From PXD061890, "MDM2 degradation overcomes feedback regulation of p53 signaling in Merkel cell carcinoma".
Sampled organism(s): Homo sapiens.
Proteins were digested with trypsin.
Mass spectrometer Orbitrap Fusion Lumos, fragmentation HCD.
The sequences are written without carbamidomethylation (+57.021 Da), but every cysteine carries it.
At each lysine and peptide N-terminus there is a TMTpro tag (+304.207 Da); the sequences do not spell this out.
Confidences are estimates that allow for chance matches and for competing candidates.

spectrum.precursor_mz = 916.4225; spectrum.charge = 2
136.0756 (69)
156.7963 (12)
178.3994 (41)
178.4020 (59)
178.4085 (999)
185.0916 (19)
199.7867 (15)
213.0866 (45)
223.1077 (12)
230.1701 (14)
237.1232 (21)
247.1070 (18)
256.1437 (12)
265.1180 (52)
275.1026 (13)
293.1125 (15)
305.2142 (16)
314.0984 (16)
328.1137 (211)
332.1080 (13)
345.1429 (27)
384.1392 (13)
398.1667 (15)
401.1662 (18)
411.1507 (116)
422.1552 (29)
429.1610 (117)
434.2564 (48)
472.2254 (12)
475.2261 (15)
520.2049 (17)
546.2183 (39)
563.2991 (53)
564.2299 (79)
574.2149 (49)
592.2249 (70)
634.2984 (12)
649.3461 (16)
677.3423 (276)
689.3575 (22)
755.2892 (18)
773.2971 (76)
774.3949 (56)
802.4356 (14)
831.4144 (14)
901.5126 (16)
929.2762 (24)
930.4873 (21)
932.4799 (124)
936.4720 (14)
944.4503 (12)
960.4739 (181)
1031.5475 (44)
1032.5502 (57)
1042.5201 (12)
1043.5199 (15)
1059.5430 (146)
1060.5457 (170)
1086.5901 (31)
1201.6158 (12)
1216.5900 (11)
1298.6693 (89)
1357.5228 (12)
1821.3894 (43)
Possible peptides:
  EENPWVPDDTYY (confidence 99%)
Bond coverage: 7 of 11 | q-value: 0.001 | Source protein: Mediator of RNA polymerase II transcription subunit 23 (MED23, Q9ULK4) | Position in protein: 1057-1068 | Measured neutral mass: 1830.830 Da | Specificity: one end was not made by the enzyme
Fragment matches: 136.0756 -> imm. Y; 305.2142 -> whole tag; 314.0984 -> internal DDT-H2O; 328.1137 -> internal PDD; 332.1080 -> internal DDT; 345.1429 -> y(2)+; 429.1610 -> internal PDDT; 434.2564 -> b(1)+; 563.2991 -> b(2)+; 592.2249 -> internal PDDTY; 649.3461 -> a(3)+; 677.3423 -> b(3)+; 755.2892 -> y(6)-H2O+; 773.2971 -> y(6)+; 774.3949 -> b(4)+; 932.4799 -> a(5)+; 960.4739 -> b(5)+; 1031.5475 -> a(6)+; 1042.5201 -> b(6)-NH3+; 1059.5430 -> b(6)+; 1060.5457 -> b(6)+ isotope